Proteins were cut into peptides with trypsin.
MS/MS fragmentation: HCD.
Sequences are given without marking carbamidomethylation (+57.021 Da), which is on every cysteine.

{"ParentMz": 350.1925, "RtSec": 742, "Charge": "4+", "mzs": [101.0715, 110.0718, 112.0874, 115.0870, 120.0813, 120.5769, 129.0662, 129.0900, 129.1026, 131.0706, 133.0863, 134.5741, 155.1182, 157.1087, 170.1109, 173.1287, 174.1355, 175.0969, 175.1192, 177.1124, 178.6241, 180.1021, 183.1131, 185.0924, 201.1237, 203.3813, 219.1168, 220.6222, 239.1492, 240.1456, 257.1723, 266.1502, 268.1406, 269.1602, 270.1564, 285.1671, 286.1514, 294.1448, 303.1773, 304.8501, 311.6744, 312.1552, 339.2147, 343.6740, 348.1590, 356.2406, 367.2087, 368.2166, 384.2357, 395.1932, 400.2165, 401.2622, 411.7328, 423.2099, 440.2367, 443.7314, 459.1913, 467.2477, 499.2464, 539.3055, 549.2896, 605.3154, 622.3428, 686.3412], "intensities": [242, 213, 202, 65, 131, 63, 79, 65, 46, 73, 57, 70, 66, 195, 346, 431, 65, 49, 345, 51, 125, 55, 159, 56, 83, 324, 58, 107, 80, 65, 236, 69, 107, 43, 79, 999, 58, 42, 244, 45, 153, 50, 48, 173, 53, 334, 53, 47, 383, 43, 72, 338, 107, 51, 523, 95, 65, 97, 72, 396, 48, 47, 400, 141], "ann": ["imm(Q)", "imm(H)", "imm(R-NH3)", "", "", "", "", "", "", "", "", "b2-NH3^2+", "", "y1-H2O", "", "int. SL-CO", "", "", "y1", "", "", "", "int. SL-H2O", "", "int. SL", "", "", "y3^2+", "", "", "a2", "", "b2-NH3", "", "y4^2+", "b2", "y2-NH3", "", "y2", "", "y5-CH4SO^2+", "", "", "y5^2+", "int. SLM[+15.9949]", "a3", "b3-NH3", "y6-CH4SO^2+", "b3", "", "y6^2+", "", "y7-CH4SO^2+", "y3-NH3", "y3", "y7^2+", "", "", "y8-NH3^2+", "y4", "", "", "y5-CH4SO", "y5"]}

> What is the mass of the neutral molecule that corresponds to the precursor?
That works out to 1396.741 Da: (m/z − 1.00728) × 4.

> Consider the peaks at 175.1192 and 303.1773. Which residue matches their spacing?
Subtraction gives 128.0581, which matches the residue mass of glutamine (Q) (128.0586).

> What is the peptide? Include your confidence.
RQVQSLM[+15.9949]VHQR
How sure: 0.99

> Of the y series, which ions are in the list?
y1, y2, y3, y4, y5, y6 and y7.